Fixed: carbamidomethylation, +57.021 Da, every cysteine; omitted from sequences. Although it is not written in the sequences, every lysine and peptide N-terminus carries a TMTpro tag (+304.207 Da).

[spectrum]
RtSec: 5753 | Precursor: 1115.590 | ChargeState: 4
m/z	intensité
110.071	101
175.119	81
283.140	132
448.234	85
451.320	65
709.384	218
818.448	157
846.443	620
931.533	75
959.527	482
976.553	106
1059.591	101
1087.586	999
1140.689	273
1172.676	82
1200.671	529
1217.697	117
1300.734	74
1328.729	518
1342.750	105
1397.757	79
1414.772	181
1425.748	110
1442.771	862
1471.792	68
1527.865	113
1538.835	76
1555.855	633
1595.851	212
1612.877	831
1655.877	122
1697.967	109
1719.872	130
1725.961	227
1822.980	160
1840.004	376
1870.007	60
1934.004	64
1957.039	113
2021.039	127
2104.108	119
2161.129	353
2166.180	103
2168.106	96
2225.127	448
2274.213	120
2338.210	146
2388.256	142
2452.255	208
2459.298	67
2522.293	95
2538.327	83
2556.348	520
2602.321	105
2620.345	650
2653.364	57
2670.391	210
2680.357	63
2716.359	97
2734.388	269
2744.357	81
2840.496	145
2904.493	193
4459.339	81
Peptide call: FQEHLQLQNLGINPANIGFSTLTM[+15.9949]ESDKFICIR (very high)
Formula: C186[13C]14H318N48[15N]4O58S2 | Calculated mass: 4458.3325 Da | Explained intensity: 94% | Bonds covered: 23 of 32 | Species: Rattus norvegicus
Peak identities:
- 110.07: imm(H)
- 175.12: y1
- 283.14: int(NPA)
- 448.23: y3
- 709.38: b3
- 818.45: a4
- 846.44: b4
- 931.53: a5
- 959.53: b5
- 1059.59: a6
- 1087.59: b6
- 1140.69: y6
- 1172.68: a7
- 1200.67: b7
- 1300.73: a8
- 1328.73: b8
- 1342.75: y8
- 1414.77: a9
- 1425.75: b9-NH3
- 1442.77: b9
- 1471.79: y9
- 1527.87: a10
- 1538.84: b10-NH3
- 1555.86: b10
- 1595.85: b11-NH3
- 1612.88: b11
- 1655.88: y11-CH4SO
- 1697.97: a12
- 1719.87: y11
- 1725.96: b12
- 1822.98: b13-NH3
- 1840.00: b13
- 1870.01: y13-CH4SO
- 1934.00: y13
- 1957.04: y14-CH4SO
- 2021.04: y14
- 2104.11: y15-CH4SO
- 2161.13: y16-CH4SO
- 2168.11: y15
- 2225.13: y16
- 2274.21: b18-H2O
- 2338.21: y17
- 2388.26: y18-CH4SO
- 2452.26: y18
- 2459.30: y19-CH4SO
- 2556.35: y20-CH4SO
- 2602.32: y20-H2O
- 2620.35: y20
- 2670.39: y21-CH4SO
- 2716.36: y21-H2O
- 2734.39: y21
- 2840.50: y23-CH4SO
- 2904.49: y23
- 4459.34: precursor

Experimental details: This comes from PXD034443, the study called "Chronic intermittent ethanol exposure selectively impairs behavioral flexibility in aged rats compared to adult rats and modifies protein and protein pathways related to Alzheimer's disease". Organism: Rattus norvegicus. Sample details: material: hippocampus; time: aged (70 weeks old at start); tmt mix: ethanol gavage and water gavage rats; fraction: 13. The proteins underwent trypsin digestion. Mass spectrometer used: Q Exactive HF.